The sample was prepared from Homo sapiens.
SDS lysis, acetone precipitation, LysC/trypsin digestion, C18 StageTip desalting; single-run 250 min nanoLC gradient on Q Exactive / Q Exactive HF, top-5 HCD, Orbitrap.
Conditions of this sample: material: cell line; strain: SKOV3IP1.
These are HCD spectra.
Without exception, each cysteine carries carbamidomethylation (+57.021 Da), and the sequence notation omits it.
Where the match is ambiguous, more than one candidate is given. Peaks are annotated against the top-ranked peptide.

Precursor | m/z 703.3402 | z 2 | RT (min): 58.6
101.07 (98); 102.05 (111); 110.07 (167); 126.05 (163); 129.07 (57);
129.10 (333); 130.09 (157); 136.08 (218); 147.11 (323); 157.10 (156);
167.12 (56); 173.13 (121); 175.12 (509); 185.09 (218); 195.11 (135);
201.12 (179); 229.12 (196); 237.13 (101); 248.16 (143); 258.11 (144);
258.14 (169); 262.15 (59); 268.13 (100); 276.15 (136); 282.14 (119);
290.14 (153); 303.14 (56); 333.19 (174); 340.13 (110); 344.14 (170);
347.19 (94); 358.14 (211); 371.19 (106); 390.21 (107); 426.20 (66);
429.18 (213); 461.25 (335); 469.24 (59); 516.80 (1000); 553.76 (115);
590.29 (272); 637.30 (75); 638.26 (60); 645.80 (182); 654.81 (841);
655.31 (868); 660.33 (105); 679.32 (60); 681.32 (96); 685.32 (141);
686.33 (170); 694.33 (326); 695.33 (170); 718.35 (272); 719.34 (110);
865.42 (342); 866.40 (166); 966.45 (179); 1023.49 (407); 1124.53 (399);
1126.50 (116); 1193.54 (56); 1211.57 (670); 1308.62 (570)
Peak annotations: 175.12 y1 +R | 262.15 y2 +S | 390.21 y3 +Q | 461.25 y4 +A | 590.29 y5 +E | 718.35 y6 +Q | 865.42 y7 +F | 1023.49 y9 +GT | 1124.53 y10 +T | 1211.57 y11 +S | 1308.62 y12 +P | 654.81 y12++ | 195.11 b2 +PP | 282.14 b3 +S | 553.76 y10-H2O++ | 1193.54 y11-H2O | 645.80 y12-H2O++ | 167.12 a2 | 694.33 prec-H2O++ | 157.10 internal PS-CO | 185.09 internal PS | 258.11 internal QE | 101.07 immonium Q | 102.05 immonium E | 655.31 y12++ M+1
Candidate sequences:
* PPSTGTFQEAQSR [99%]
Modifications: none
Formula: C59H92N18O22
Monoisotopic mass: 1404.6634 Da
Mass error: +1.8 ppm
Explained intensity: 53%
Cleavages seen: 11 of 12
From protein: Talin-1 (TLN1, Q9Y490)
Position in protein: 1229-1241